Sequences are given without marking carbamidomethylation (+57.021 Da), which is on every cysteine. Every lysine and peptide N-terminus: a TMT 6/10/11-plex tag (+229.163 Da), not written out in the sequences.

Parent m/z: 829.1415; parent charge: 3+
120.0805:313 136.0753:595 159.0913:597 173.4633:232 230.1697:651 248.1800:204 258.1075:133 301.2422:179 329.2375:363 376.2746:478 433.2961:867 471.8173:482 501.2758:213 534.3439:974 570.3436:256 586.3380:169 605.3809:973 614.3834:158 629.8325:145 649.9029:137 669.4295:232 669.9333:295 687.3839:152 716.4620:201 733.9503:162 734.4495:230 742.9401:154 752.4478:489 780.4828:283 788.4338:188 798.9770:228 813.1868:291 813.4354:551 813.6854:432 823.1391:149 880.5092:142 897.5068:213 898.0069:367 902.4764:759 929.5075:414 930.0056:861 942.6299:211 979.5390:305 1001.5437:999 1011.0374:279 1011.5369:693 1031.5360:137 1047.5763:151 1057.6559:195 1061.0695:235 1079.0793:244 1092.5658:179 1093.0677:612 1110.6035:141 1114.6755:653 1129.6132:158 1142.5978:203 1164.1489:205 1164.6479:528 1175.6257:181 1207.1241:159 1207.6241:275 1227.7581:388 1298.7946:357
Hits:
* VQETTNVWALGDIISKPR, almost certain, 99%
Monoisotopic mass: 2484.4106 Da
Mass error: -3.2 ppm
Cleavages seen: 12 of 17
Organism: Chaetomium thermophilum
Observed mass: 2484.403 Da
Order not fixed by the main ion series: Q2-E3, S15-R18
What each peak is:
  716.4620 y4
  942.6299 y6
  471.8173 y6 2+
  1057.6559 y7
  1114.6755 y8
  1227.7581 y9
  614.3834 y9 2+
  1298.7946 y10
  649.9029 y10 2+
  742.9401 y11 2+
  329.2375 b1
  586.3380 b3
  687.3839 b4
  788.4338 b5
  902.4764 b6
  1001.5437 b7
  605.3809 y9-H2O 2+
  301.2422 a1
  823.1391 p-H2O 3+
  159.0913 imm. W
  230.1697 whole tag

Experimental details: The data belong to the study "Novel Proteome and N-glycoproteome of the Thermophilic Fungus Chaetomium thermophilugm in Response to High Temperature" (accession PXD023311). The biological source of the sample is Thermochaetoides thermophila. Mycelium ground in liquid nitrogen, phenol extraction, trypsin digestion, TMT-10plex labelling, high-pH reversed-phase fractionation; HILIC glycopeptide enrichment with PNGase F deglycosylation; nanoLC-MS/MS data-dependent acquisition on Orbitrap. Recorded for this sample: strain: CGMCC 3.17990; material: mycelium; medium: CCM medium; time: 3 days growth; temperature: 30, 50 and 55 °C mixed in one TMT set; fraction: 3. Enzyme used for proteolysis: trypsin. Fragment spectra were generated by HCD and measured on Q Exactive Plus.